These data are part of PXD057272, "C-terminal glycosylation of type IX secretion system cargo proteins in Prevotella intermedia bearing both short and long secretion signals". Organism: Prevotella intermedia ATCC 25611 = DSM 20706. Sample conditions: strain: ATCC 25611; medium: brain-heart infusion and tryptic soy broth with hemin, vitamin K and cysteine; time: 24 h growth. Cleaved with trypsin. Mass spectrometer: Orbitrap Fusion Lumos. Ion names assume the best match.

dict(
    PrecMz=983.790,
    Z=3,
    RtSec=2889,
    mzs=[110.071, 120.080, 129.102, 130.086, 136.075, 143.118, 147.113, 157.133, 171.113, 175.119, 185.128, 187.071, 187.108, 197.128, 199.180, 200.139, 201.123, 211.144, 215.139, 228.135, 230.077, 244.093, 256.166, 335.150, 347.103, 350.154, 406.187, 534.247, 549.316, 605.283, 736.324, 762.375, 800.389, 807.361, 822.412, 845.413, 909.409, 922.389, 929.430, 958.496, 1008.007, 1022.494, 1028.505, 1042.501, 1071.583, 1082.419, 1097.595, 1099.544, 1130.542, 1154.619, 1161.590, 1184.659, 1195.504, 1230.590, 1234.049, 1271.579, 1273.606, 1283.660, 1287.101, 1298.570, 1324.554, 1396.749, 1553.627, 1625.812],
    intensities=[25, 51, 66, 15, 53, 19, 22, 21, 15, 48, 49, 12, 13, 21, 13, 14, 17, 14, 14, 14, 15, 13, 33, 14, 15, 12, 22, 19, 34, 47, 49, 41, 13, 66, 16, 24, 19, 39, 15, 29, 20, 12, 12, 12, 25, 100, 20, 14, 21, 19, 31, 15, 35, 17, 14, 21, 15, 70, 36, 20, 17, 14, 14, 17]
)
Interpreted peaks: 175.119 = y1, 335.150 = y2, 406.187 = y3, 534.247 = y4, 605.283 = y5, 736.324 = y6, 807.361 = y7, 922.389 = y8, 1082.419 = y9, 1195.504 = y10, 1324.554 = y11, 1553.627 = y13, 185.128 = b2, 256.166 = b3, 1097.595 = b10, 1154.619 = b11, 1283.660 = b12, 1396.749 = b13, 1625.812 = b15, 157.133 = a2, 143.118 = int. AV-CO, 171.113 = int. AV, 187.071 = int. GE, 200.139 = int. IN-CO, 228.135 = int. IN, 230.077 = int. ND, 347.103 = int. C[+57.0215]DA
Call: LAAVETNRELGEINDEIC[+57.0215]DAMAQAC[+57.0215]R 99%
Theoretical neutral mass: 2948.3426 Da
Share of listed intensity explained: 50%
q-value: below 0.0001
Observed mass: 2948.348 Da
Residues whose order the peaks leave open: L1-A2, V4-L10, N14-D15